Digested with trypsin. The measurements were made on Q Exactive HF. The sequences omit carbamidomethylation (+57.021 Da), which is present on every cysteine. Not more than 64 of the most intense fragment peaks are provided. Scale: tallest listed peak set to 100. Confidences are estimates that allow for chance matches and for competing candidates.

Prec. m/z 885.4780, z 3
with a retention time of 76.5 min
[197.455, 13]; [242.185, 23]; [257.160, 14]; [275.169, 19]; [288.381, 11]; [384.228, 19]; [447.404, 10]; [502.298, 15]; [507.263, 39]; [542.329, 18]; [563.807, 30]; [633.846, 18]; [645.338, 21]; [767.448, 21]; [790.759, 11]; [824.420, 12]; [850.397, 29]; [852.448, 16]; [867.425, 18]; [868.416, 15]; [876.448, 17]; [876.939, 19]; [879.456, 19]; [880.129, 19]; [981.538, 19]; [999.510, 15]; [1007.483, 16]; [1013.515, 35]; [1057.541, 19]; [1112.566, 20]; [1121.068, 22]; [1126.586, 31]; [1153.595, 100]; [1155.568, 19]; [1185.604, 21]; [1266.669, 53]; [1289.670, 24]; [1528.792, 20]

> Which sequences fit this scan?
TALKQDQLDLYVIGDVDHKQVQK
Chance of being right: 99%

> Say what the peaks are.
y2 = 275.169 | y4 = 502.298 | y6 = 767.448 | y6++ = 384.228 | y8 = 981.538 | y10 = 1153.595 | y11 = 1266.669 | y11++ = 633.846 | y13 = 1528.792 | y19++ = 1121.068 | b5 = 542.329 | b9 = 1013.515 | b9++ = 507.263 | b10++ = 563.807 | b11 = 1289.670 | b11++ = 645.338 | y2-H2O = 257.160 | y19-NH3++ = 1112.566 | p-H2O+++ = 879.456 | internal LK = 242.185

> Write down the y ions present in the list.
y2, y4, y6, y8, y10, y11, y13 and y19.

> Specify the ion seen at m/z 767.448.
The signal at m/z 767.448 is annotated y6: the last 6 residues (HKQVQK), charge 1+.

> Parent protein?
Metalloprotease (BATR1942_06230, A0ABM5LWT2), residues 196 to 218.